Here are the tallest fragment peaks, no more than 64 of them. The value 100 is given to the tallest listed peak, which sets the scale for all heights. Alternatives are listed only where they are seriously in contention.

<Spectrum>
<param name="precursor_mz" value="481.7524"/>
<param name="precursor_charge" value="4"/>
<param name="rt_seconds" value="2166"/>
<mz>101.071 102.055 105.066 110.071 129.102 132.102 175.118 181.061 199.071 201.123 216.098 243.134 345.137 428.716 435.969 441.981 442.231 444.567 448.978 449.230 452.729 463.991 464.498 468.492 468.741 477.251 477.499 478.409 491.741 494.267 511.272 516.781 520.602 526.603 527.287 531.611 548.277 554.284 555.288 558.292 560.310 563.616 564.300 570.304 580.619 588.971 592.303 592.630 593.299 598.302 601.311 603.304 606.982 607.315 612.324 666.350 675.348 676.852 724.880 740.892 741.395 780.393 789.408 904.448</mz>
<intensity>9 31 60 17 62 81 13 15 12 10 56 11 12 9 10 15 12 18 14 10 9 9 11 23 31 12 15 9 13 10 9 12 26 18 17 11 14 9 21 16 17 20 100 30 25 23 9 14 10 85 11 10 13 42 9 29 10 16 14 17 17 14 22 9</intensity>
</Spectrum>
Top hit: SQEVKEKLGGQHRDAEL (prob. 0.99)
Modifications: none | Chemical formula: C80H134N26O29 | Monoisotopic mass: 1922.9810 Da | Matched intensity: 40% | Bond coverage: 11 of 16 | Residues the ladder does not order: S1-Q2, G9-H12, R13-D14
Peak identities: 132.10 [y1] | 603.30 [y5] | 491.74 [y9 2+] | 548.28 [y10 2+] | 612.32 [y11 2+] | 676.85 [y12 2+] | 740.89 [y13 2+] | 494.27 [y13 3+] | 527.29 [y14 3+] | 570.30 [y15 3+] | 216.10 [b2] | 345.14 [b3] | 531.61 [b14 3+] | 555.29 [b15 3+] | 598.30 [b16 3+] | 243.13 [y2-H2O] | 199.07 [b2-NH3] | 554.28 [b5-H2O] | 477.25 [prec-H2O 4+] | 477.50 [prec-NH3 4+] | 101.07 [imm Q] | 102.06 [imm E] | 110.07 [imm H] | 741.40 [y13 2+ isotope]

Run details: Conditions of this sample: material: tempeh; extract: SDS lysate, S-Trap tryptic peptides. The proteins had been digested by trypsin. The instrument was Orbitrap Exploris 480, and the fragmentation method was HCD.